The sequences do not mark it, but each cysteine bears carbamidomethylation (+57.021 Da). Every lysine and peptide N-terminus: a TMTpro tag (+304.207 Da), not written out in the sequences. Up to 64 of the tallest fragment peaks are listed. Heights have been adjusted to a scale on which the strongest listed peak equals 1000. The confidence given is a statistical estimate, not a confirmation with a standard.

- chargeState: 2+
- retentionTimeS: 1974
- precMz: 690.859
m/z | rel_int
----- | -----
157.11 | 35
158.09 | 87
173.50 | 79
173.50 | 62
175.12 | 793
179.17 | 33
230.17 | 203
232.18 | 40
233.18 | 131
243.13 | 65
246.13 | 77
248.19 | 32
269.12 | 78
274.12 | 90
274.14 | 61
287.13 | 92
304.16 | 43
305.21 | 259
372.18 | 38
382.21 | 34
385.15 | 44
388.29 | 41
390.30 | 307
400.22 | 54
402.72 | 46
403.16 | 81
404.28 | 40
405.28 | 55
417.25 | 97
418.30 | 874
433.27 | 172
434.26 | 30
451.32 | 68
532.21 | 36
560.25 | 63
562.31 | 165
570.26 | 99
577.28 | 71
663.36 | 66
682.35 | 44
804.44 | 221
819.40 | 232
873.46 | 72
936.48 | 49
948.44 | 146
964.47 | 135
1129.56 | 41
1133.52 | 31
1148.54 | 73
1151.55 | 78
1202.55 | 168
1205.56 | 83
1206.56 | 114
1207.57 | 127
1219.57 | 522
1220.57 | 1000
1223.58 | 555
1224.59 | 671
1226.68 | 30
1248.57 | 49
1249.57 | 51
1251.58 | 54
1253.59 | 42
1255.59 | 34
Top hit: QEELCLER (prob. 0.99)
Modifications: only the fixed ones
Share of listed intensity explained: 33%
Bonds covered: 6 of 7
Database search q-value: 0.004
Protein: Retinol-binding protein 4 (Rbp4, P04916)
Location: 174-181
Organism: Rattus norvegicus
Observed mass: 1379.703 Da
Fragment assignments: 175.12 y1; 305.21 cleaved tag; 819.40 y6; 804.44 b4; 433.27 b1; 562.31 b2; 948.44 y7; 964.47 b5; 417.25 y3; 287.13 y2-NH3; 158.09 y1-NH3; 403.16 internal-ELC; 577.28 y4; 663.36 a3; 560.25 y4-NH3; 405.28 a1; 400.22 y3-NH3; 936.48 a5; 385.15 internal-ELC-H2O; 682.35 precursor-NH3++; 304.16 y2; 372.18 internal-EEL; 532.21 internal-EELC; 157.11 y1-H2O

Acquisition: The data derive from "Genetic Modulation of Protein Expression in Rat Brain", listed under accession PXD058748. Species: Rattus norvegicus. Digest: trypsin. Fragmentation was carried out by HCD, with Orbitrap Fusion as the instrument.